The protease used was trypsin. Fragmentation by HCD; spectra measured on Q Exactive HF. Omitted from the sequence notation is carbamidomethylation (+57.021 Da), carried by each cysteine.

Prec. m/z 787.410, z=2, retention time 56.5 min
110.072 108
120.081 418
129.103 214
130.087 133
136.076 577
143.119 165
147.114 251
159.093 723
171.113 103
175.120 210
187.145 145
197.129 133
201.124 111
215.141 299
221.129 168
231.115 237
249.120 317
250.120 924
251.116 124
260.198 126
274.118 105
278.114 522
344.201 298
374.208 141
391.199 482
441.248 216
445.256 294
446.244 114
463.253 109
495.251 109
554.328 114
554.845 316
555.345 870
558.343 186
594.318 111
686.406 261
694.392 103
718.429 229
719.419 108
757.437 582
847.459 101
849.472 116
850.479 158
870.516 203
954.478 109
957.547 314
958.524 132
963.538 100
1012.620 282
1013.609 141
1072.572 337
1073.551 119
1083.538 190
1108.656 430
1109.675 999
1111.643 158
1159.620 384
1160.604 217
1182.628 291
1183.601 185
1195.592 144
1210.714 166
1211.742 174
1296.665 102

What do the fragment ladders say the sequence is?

The precursor appears at m/z 787.410 with charge 2+; its neutral mass is 1572.805 Da.

y series, read from the C-terminus, starting from water plus a proton (19.018):
y1 175.120: +156.102 = R
y3 374.208: +199.088 = possibly A + Q
y4 445.256: +71.048 = A
y5 558.343: +113.087 = L/I
y6 686.406: +128.063 = Q
y7 757.437: +71.031 = A
y8 870.516: +113.079 = L/I
y9 957.547: +87.031 = S
y10 1072.572: +115.025 = D
y11 1159.620: +87.048 = S
From the final y ion to the whole peptide (MH+): 414.19 = an unread stretch

Sequence with mass gaps: <gap 414.19>SDSLAQLA<gap 199.088>R. L = Leu or Ile.

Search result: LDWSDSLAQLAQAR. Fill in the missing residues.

414.19: LDW, 414.190 by calculation
199.088: QA, 199.096 by calculation
The peptide's calculated mass is 1572.790 Da.

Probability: 0.99
Peaks accounted for:
m/z 175.120: y1
m/z 374.208: y3
m/z 445.256: y4
m/z 558.343: y5
m/z 686.406: y6
m/z 757.437: y7
m/z 870.516: y8
m/z 957.547: y9
m/z 1072.572: y10
m/z 1159.620: y11
m/z 201.124: a2
m/z 441.248: internal QLAQ
m/z 159.093: W immonium